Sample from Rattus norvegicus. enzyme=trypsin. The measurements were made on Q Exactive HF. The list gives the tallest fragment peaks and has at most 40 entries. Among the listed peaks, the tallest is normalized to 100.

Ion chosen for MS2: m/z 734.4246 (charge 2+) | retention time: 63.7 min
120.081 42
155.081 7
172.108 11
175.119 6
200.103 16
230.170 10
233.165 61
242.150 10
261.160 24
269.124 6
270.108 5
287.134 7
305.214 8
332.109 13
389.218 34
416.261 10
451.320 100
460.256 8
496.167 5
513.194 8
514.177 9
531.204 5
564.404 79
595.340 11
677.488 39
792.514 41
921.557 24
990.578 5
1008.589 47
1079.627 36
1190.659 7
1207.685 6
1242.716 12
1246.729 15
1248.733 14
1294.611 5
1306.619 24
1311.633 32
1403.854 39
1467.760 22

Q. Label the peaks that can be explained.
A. y1 = 451.320 | y2 = 564.404 | a2 = 233.165 | y6 = 1008.589 | Imm-F = 120.081 | y4 = 792.514 | y3 = 677.488 | y7 = 1079.627 | b3 = 389.218 | y5 = 921.557 | b2 = 261.160 | internal QA = 200.103 | internal SED = 332.109 | y8-H2O^2+ = 595.340 | internal QA-CO = 172.108 | internal IQ = 242.150 | cleaved tag = 305.214 | b4 = 460.256 | y8-NH3 = 1190.659 | internal QAS = 287.134 | internal QAS-H2O = 269.124 | y8 = 1207.685 | y6-H2O = 990.578

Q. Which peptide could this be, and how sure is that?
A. FIQASEDLLK[+304.2071]
Confidence: very strong, 99%

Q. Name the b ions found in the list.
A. b2, b3 and b4.

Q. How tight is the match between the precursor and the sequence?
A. theoretical_mz=734.4225; error=+2.8 ppm.